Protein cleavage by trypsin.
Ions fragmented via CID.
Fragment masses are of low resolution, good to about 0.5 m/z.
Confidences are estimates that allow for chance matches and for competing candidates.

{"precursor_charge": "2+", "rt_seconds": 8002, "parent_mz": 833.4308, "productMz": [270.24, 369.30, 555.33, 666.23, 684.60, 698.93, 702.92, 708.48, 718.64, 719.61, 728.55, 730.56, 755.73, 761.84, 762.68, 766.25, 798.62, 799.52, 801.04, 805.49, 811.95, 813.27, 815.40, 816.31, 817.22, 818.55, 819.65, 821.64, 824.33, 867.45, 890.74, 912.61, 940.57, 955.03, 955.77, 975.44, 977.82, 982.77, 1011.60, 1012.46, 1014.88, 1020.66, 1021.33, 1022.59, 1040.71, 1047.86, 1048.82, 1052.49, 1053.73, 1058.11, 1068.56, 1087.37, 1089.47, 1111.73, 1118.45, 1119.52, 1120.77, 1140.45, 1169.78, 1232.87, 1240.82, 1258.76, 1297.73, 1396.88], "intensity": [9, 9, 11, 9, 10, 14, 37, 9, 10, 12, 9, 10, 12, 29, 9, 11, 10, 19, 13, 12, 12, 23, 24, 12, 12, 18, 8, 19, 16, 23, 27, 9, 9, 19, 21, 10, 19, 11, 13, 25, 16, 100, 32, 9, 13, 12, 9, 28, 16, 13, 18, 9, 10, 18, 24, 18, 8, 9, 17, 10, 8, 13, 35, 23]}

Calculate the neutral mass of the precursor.
From (m/z − 1.00728) × 2 we get 1664.847 Da.

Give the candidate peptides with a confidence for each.
(+57.02)-VLVGAEQLDEFFNK (fairly high, 85%)

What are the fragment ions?
ion	m/z
b2	270.24
b3	369.30
y4	555.33
y5	684.60
y13++	755.73
y6	799.52
y7	912.61
b9	982.77
y8-H2O	1022.59
y8	1040.71
b10	1111.73
y9	1169.78
y10 or b11-H2O	1240.82
b11	1258.76
y11	1297.73
y12	1396.88

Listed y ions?
y4, y5, y6, y7, y8, y9, y11, y12 and y13.

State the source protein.
NERD domain-containing protein (NWMN_1679, A0A0H3K8W5), residues 264 to 277.